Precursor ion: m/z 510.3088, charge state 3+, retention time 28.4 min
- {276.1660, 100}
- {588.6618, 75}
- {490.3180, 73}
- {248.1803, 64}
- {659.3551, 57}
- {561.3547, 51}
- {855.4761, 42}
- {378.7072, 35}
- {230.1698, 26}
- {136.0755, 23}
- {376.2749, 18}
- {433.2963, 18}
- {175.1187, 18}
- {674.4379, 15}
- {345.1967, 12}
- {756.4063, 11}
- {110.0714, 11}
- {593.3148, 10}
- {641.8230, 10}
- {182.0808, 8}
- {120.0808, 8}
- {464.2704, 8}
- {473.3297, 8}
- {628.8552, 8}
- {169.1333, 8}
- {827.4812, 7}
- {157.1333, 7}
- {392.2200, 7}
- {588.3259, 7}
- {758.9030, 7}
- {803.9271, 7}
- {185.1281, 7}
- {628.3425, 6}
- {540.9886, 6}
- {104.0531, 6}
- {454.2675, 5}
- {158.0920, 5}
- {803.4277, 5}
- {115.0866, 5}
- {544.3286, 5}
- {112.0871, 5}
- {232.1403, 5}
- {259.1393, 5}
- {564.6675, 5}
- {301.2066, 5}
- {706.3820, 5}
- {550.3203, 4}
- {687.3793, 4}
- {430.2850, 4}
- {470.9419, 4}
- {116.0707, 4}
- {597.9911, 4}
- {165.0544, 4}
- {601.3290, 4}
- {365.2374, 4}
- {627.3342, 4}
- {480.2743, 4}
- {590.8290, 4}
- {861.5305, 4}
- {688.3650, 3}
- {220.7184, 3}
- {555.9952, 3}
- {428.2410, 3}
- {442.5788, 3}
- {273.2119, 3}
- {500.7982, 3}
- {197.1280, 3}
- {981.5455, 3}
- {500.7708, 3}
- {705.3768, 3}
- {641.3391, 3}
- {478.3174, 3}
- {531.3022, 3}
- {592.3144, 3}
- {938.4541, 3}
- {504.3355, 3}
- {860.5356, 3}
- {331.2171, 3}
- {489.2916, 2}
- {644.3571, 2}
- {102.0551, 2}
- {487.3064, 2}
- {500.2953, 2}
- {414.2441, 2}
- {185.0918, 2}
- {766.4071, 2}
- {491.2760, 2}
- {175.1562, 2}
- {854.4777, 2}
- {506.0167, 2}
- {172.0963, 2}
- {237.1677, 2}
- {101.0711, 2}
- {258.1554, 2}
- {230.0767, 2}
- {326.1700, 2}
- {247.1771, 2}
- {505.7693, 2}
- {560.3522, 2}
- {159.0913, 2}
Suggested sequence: [TMT6plex]-TVGGDPVIAGGK[TMT6plex]
Estimated confidence: 0.99
Close rivals: none
Modified residues: a TMT 6/10/11-plex tag on the N-terminus and a TMT 6/10/11-plex tag on K12
Chemical formula: C62[13C]8H119N15[15N]2O20
Calculated mass: 1527.9026 Da
Error: +1.3 ppm
Cleavages seen: 11 of 11
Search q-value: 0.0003
Measured neutral mass: 1527.905 Da
Stretches of unproven order: none
Annotated peaks: 376.2749: y1, 433.2963: y2, 490.3180: y3, 561.3547: y4, 674.4379: y5, 550.3203: y10++, 331.2171: b1, 430.2850: b2, 487.3064: b3, 544.3286: b4, 659.3551: b5, 756.4063: b6, 855.4761: b7, 641.3391: b5-H2O, 827.4812: a7, 230.0767: int GGD, 230.1698: whole tag

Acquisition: Species of origin: Oceanidesulfovibrio marinus. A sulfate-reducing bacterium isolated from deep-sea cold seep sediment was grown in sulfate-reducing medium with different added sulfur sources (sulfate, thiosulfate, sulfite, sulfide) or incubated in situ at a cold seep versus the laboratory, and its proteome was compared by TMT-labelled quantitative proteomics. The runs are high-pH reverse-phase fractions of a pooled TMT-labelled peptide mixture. Recorded for this sample: run type: fraction series; strain: CS1; material: cells. The peptides result from digestion with trypsin. Acquisition: HCD on Q Exactive Plus.